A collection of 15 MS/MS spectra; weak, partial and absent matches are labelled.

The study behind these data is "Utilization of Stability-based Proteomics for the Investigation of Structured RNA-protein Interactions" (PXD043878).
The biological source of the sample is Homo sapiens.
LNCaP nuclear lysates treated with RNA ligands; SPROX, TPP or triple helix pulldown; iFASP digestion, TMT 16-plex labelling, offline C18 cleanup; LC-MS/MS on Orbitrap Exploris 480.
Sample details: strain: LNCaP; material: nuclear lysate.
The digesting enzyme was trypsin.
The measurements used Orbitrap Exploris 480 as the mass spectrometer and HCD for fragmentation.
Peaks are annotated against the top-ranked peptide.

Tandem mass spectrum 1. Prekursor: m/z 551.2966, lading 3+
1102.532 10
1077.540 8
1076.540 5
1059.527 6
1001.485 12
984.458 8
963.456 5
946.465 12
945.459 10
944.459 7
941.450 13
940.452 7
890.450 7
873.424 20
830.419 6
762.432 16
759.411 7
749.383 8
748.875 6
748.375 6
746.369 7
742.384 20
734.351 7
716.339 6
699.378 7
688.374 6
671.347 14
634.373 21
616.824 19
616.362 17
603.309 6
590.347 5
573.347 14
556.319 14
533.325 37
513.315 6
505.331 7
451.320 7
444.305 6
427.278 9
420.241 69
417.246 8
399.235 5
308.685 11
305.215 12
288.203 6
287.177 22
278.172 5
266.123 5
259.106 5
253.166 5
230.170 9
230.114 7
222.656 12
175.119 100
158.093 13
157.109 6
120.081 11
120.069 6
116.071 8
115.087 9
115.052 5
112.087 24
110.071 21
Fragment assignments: {"112.09": "imm. R-NH3", "157.11": "y1-H2O", "158.09": "y1-NH3", "175.12": "y1", "222.66": "y3^2+", "230.11": "int(TQ)", "278.17": "y4-H2O^2+", "287.18": "y4^2+", "305.22": "intact tag", "399.24": "int(ELR)", "420.24": "b1", "427.28": "y3-NH3", "444.31": "y3", "505.33": "a2", "533.33": "b2", "556.32": "y4-NH3", "573.35": "y4", "616.36": "b3-H2O", "616.82": "y10^2+", "634.37": "b3", "671.35": "y5-NH3", "688.37": "y5", "742.38": "y6-NH3", "759.41": "y6", "762.43": "b4", "873.42": "y7-NH3", "890.45": "y7", "1001.49": "y8-NH3", "1102.53": "y9-NH3"}
Likeliest peptide: [+304.2071]-DLTQMADELRR
Certainty: very high, 99%

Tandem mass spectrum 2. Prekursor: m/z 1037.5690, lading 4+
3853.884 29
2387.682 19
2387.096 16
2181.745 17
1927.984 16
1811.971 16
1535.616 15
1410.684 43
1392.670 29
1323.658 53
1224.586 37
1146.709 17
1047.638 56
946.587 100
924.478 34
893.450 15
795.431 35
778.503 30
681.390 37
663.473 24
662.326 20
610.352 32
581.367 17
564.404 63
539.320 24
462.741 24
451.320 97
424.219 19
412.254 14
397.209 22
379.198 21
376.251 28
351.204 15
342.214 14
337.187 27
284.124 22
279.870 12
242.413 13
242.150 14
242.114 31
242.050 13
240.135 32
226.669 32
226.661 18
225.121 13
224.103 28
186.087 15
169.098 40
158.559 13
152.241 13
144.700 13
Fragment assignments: {"169.10": "int(PA)", "186.09": "int(AN)", "224.10": "int(SPG-H2O)", "240.14": "int(PAA)", "242.11": "int(SPG)", "242.15": "int(LAG)", "284.12": "int(PAD)", "376.25": "b1", "451.32": "y1", "539.32": "int(PAASLV)", "564.40": "y2", "581.37": "int(PGSLLL)", "610.35": "b3", "663.47": "y3", "681.39": "b4", "778.50": "y4", "795.43": "b5", "924.48": "b6", "946.59": "y6", "1047.64": "y7", "1146.71": "y8", "1224.59": "b9", "1323.66": "b10", "1392.67": "b11-H2O", "1410.68": "b11"}
Likeliest peptide: [+304.2071]-ASFANEDGQVSPGSLLLAGAIAGMPAASLVTPADVIK[+304.2071]
Certainty: high, 90%

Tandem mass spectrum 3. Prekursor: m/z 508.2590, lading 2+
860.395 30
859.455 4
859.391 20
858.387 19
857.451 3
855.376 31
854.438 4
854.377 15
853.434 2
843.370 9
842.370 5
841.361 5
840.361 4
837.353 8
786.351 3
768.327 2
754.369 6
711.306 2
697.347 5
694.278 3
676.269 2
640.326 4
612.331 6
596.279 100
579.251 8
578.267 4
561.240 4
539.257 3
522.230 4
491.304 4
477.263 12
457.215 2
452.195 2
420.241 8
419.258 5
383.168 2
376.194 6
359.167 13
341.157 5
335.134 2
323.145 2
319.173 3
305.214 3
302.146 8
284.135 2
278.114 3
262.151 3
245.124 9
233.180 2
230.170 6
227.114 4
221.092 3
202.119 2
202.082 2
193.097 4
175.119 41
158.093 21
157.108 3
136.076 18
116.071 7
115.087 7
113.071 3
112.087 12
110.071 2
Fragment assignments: {"112.09": "imm. R-NH3", "136.08": "imm. Y", "157.11": "y1-H2O", "158.09": "y1-NH3", "175.12": "y1", "193.10": "int(GY-CO)", "202.08": "int(GGS)", "221.09": "int(GY)", "245.12": "y2-NH3", "262.15": "y2", "278.11": "int(GYG)", "302.15": "y3-NH3", "305.21": "intact tag", "319.17": "y3", "335.13": "int(GYGG)", "359.17": "y4-NH3", "376.19": "y4", "420.24": "b1", "477.26": "b2", "522.23": "y5-NH3", "539.26": "y5", "578.27": "y6-H2O", "579.25": "y6-NH3", "596.28": "y6", "612.33": "a3", "640.33": "b3", "697.35": "b4", "754.37": "b5"}
Likeliest peptide: [+304.2071]-DGYGGSR
Certainty: very high, 99%

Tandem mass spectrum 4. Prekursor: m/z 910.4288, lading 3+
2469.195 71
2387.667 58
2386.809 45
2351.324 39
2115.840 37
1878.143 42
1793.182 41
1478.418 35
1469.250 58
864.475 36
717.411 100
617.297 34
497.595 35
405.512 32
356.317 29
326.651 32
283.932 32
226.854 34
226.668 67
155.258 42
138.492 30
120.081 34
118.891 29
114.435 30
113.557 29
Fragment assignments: {"120.08": "imm. F", "717.41": "b4", "864.48": "b5"}
Likeliest peptide: [+304.2071]-LSPDFM[+15.9949]IGEEDDDLMDVALIGN
Certainty: low, 45%
Competing matches: [+304.2071]-LSPDFMIGEEDDDLM[+15.9949]DVALIGN - very low, 15%; another sequence or form - low, 40%

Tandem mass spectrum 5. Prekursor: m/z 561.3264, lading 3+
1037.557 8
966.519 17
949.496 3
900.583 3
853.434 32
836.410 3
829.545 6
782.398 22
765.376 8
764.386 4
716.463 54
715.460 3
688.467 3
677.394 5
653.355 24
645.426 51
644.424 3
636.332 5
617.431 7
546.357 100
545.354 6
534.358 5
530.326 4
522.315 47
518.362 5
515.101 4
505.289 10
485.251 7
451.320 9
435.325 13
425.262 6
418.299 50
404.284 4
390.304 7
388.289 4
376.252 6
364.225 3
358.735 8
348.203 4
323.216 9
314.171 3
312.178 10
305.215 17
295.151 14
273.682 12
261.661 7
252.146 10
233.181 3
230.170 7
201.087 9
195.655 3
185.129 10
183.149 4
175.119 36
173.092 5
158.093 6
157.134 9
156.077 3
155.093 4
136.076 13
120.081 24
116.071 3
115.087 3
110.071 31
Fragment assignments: {"110.07": "imm. H", "157.13": "int(AL-CO)", "158.09": "y1-NH3", "173.09": "int(AE-CO)", "175.12": "y1", "185.13": "int(AL)", "201.09": "int(AE)", "261.66": "y4^2+", "295.15": "y2-NH3", "305.22": "intact tag", "312.18": "y2", "314.17": "int(LAE)", "348.20": "int(PLH)", "390.30": "a1", "418.30": "b1", "425.26": "y3", "505.29": "y4-NH3", "518.36": "a2", "522.32": "y4", "546.36": "b2", "617.43": "a3", "636.33": "y5-NH3", "645.43": "b3", "653.36": "y5", "688.47": "a4", "716.46": "b4", "764.39": "y6-H2O", "765.38": "y6-NH3", "782.40": "y6", "829.55": "b5", "836.41": "y7-NH3", "853.43": "y7", "900.58": "b6", "949.50": "y8-NH3", "966.52": "y8", "1037.56": "y9"}
Likeliest peptide: [+304.2071]-LQVALAEMPLHR
Certainty: very high, 99%

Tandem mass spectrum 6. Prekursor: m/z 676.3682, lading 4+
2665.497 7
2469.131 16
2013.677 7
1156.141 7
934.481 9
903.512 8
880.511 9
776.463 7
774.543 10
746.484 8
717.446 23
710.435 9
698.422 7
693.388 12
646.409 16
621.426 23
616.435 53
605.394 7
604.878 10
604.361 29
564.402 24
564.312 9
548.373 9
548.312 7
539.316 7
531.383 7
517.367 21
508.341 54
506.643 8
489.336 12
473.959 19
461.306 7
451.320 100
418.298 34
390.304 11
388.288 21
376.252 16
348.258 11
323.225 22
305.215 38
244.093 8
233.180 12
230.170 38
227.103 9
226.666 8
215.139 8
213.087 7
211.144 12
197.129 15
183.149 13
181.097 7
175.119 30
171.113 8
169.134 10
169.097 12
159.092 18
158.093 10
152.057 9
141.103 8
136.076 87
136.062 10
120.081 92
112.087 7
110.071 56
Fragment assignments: {"136.08": "imm. Y", "305.22": "intact tag", "348.26": "a1", "376.25": "b1", "451.32": "y1", "489.34": "b2", "564.40": "y2", "604.36": "b3", "717.45": "b4", "774.54": "y4", "880.51": "b5"}
Likeliest peptide: [+304.2071]-AIDIYEQVGTNAM[+15.9949]DSPLLK[+304.2071]
Certainty: high, 90%

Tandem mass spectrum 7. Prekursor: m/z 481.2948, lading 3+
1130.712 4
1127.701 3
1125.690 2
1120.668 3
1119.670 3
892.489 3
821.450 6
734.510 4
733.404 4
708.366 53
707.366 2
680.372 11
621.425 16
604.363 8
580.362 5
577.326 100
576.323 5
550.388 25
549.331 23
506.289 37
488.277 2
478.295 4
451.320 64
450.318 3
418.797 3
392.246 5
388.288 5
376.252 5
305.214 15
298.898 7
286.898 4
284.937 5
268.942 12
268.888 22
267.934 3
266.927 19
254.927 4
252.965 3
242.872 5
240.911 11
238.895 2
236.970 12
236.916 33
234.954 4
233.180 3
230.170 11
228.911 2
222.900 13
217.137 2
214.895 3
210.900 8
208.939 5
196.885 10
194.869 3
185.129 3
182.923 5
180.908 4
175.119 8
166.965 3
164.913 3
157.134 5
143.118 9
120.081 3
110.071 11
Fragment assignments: {"157.13": "int(LA-CO)", "185.13": "int(LA)", "305.21": "intact tag", "392.25": "b1", "451.32": "y1", "478.30": "a2", "488.28": "b2-H2O", "506.29": "b2", "549.33": "a3", "550.39": "y2", "577.33": "b3", "621.43": "y3", "680.37": "a4", "708.37": "b4", "734.51": "y4", "821.45": "b5", "892.49": "b6"}
Likeliest peptide: [+304.2071]-SNAMLAVK[+304.2071]
Certainty: very high, 99%

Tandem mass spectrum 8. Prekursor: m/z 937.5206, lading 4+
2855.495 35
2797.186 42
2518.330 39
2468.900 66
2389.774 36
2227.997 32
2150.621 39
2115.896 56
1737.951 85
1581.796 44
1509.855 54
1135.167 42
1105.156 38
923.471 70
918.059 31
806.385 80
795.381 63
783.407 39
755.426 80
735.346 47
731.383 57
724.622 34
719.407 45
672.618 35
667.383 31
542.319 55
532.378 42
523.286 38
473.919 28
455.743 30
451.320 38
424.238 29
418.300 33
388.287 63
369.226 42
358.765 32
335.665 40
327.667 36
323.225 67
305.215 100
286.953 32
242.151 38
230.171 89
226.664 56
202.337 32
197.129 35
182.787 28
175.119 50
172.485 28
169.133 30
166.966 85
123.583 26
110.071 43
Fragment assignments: {"175.12": "y1", "305.22": "intact tag", "369.23": "y3", "523.29": "b2", "719.41": "b4-CH4SO", "755.43": "y11^2+", "783.41": "b4", "923.47": "y8", "1135.17": "y15^2+", "1509.86": "y11", "1737.95": "y13"}
Likeliest peptide: [+304.2071]-M[+15.9949]AM[+15.9949]LQEEPVIVK[+304.2071]PMPGK[+304.2071]PNTQNPPR
Certainty: high, 90%

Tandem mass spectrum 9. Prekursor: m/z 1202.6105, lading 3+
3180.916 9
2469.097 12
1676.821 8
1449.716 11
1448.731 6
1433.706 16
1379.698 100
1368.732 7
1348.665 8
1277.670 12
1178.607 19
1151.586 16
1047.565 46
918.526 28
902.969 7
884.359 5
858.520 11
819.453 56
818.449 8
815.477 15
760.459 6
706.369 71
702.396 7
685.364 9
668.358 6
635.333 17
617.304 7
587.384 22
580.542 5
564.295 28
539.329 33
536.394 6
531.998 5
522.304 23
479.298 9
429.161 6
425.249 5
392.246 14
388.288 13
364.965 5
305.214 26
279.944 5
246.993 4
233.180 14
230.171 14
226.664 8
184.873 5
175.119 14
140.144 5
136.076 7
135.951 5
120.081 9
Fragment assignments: {"120.08": "imm. F", "136.08": "imm. Y", "175.12": "y1", "305.21": "intact tag", "392.25": "b1", "425.25": "y4-NH3", "522.30": "y5-NH3", "539.33": "y5", "564.30": "b3", "587.38": "int(GK[+304.2071]P)", "635.33": "b4", "685.36": "y6-NH3", "702.40": "y6", "706.37": "b5", "819.45": "b6", "918.53": "b7", "1047.57": "b8", "1151.59": "y10", "1178.61": "b9", "1277.67": "b10", "1379.70": "y12"}
Likeliest peptide: [+304.2071]-SGDAAIVEMVP[+15.9949]GK[+304.2071]PM[+15.9949]CVESFSQYPPLGR
Certainty: low, 60%
Competing matches: [+304.2071]-SGDAAIVEM[+15.9949]VPGK[+304.2071]PM[+15.9949]CVESFSQYPPLGR - very low, 35%

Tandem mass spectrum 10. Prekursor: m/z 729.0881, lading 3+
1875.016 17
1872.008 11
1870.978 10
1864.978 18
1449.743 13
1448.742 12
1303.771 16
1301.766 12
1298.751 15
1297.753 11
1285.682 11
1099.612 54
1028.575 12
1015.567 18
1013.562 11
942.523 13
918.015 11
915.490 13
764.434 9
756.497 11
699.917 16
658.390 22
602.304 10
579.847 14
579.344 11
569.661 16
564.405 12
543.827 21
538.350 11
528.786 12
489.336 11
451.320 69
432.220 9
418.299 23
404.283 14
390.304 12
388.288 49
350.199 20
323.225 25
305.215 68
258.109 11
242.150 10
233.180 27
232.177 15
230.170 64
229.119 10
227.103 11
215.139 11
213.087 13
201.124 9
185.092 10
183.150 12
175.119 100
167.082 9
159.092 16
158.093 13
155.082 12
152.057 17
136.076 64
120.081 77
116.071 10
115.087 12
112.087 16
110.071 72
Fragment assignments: {"112.09": "imm. R-NH3", "136.08": "imm. Y", "158.09": "y1-NH3", "175.12": "y1", "258.11": "int(ADA)", "305.22": "intact tag", "432.22": "y3", "543.83": "b4^2+", "579.34": "b5^2+", "579.85": "b5^2+ 13C", "658.39": "y5", "699.92": "b7^2+", "764.43": "b8^2+", "915.49": "y7", "1028.58": "y8", "1099.61": "y9", "1285.68": "y11", "1448.74": "y12", "1449.74": "y12 13C"}
Likeliest peptide: [+304.2071]-K[+304.2071]YADALQEIIQER
Certainty: very high, 99%

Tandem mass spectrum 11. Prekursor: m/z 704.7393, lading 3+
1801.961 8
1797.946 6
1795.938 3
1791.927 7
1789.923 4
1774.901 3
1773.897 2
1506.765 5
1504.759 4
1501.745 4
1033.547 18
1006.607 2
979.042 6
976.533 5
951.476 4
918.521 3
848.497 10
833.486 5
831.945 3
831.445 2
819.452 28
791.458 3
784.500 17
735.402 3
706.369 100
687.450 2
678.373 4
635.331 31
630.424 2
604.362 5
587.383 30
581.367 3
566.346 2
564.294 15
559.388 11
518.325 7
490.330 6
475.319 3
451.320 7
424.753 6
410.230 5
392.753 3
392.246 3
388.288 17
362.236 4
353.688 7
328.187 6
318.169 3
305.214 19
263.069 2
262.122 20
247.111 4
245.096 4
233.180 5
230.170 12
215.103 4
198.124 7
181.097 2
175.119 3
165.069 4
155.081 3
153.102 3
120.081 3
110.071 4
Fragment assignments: {"305.21": "intact tag", "362.24": "b1", "451.32": "y1", "475.32": "b2", "566.35": "y2", "581.37": "y7^2+", "604.36": "b3", "735.40": "b4", "819.45": "y11^2+", "831.45": "b12^2+", "831.95": "b12^2+ 13C", "951.48": "b6"}
Likeliest peptide: [+304.2071]-GIEMSEVRLNLDK[+304.2071]
Certainty: high, 90%

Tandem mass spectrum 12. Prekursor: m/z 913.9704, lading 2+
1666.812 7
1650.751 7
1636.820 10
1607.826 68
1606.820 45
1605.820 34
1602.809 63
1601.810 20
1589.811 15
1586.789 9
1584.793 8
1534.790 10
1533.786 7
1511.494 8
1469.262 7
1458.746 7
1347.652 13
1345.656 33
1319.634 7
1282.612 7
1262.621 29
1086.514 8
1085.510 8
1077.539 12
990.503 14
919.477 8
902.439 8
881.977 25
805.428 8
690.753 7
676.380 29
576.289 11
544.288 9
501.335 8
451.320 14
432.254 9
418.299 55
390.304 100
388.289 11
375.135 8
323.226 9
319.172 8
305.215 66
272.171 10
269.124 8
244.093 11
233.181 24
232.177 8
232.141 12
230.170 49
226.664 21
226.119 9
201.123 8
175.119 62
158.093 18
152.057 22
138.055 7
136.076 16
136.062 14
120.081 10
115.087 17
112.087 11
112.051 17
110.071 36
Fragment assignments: {"112.09": "imm. R-NH3", "158.09": "y1-NH3", "175.12": "y1", "232.14": "y2", "305.22": "intact tag", "319.17": "y3", "375.14": "int(NEM)", "390.30": "a1", "418.30": "b1", "432.25": "y4", "501.34": "b2-CH4SO", "676.38": "y6", "805.43": "y7", "881.98": "p-CH4SO^2+", "902.44": "y8-NH3", "919.48": "y8", "990.50": "y9", "1077.54": "y10", "1262.62": "y13", "1282.61": "b10", "1345.66": "y14-CH4SO"}
Likeliest peptide: [+304.2071]-IM[+15.9949]GGASANEMLLSGR
Certainty: very high, 99%

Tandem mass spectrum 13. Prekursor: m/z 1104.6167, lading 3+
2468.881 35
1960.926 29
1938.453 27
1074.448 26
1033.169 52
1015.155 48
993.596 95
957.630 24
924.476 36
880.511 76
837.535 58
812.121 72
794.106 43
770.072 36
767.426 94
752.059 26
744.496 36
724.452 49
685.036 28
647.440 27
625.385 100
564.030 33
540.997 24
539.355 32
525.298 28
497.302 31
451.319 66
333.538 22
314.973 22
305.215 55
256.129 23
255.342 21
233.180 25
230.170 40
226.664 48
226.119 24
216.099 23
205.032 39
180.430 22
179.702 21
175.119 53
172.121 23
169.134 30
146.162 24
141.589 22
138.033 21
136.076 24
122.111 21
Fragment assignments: {"136.08": "imm. Y", "305.22": "intact tag", "451.32": "y1", "497.30": "a2", "525.30": "b2", "625.39": "y3", "724.45": "y4", "767.43": "b4", "837.54": "y5", "880.51": "b5", "993.60": "b6"}
Likeliest peptide: [+304.2071]-YGIEILPLPVMGGQSQSSDVVIVSSK[+304.2071]
Certainty: high, 90%

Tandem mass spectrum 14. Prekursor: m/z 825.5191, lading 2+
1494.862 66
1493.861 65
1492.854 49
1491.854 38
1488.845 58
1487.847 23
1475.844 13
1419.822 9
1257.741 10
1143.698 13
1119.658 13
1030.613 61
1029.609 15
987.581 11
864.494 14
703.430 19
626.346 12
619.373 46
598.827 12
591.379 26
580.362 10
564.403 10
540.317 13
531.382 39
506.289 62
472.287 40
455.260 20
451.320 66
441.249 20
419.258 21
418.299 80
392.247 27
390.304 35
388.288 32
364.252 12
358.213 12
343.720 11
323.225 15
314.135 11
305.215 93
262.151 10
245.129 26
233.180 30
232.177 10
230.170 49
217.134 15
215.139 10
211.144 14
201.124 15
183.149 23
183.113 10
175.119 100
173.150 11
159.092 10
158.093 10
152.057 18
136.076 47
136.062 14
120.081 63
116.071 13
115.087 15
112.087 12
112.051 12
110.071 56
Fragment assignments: {"305.22": "intact tag", "390.30": "a1", "418.30": "b1", "451.32": "y1", "531.38": "b2", "580.36": "y2", "1119.66": "y7"}
Likeliest peptide: [+304.2071]-LLPDTILEK[+304.2071]
Certainty: high, 90%

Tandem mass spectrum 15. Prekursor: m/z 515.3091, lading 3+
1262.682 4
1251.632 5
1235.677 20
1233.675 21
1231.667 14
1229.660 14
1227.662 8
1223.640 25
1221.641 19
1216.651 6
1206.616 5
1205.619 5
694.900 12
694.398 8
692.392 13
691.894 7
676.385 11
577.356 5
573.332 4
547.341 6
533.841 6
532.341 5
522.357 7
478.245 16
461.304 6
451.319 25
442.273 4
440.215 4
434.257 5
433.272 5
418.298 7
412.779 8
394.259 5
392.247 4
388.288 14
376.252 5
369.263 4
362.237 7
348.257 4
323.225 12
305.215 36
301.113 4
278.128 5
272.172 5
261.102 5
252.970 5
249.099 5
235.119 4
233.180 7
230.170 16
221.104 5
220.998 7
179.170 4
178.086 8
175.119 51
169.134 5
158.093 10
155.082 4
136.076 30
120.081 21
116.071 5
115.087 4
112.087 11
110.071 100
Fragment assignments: {"112.09": "imm. R-NH3", "158.09": "y1-NH3", "175.12": "y1", "261.10": "y2-NH3", "278.13": "y2", "305.22": "intact tag", "392.25": "b1", "412.78": "b2^2+", "478.25": "y4", "533.84": "b4^2+", "577.36": "b5^2+"}
Likeliest peptide: [+304.2071]-SK[+304.2071]LESLCR
Certainty: very high, 99%